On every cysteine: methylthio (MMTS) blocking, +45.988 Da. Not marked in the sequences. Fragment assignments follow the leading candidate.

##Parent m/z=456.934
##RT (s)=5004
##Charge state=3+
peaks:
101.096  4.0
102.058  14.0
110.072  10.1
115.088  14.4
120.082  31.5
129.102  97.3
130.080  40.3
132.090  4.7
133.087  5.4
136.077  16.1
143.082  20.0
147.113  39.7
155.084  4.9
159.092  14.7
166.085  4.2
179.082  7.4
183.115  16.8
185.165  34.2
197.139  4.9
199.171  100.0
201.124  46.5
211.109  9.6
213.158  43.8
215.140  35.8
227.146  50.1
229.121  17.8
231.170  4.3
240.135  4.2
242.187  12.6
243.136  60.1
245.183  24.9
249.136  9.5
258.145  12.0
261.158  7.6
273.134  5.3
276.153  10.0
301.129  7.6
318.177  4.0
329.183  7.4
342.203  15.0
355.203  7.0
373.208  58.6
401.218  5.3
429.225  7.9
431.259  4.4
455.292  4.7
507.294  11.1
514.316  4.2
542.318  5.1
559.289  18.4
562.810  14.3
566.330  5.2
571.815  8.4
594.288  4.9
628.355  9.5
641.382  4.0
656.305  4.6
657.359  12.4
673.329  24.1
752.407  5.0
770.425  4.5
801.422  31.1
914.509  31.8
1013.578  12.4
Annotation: y1 (147.113) | y2 (276.153) | y3 (373.208) | y4 (559.289) | y5 (673.329) | y6 (801.422) | y6(2+) (401.218) | y7 (914.509) | y8 (1013.578) | y8(2+) (507.294) | y9(2+) (571.815) | y10(2+) (628.355) | b4 (455.292) | y1-H2O (129.102) | y2-H2O (258.145) | y5-NH3 (656.305) | y9-H2O(2+) (562.810) | int(LEV) (342.203) | int(KNW) (429.225) | Imm-W (159.092)
Call: ILEVLKNWPEK, probability 99%
Chemical formula: C65H105N15O17
Explained intensity: 37%
Precursor neutral mass: 1367.780 Da
Stretches of unproven order: none

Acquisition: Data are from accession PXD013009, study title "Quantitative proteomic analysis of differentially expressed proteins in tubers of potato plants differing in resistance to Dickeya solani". Sample species: Solanum tuberosum. Peptides were produced with trypsin as the protease. Acquisition instrument: Q Exactive.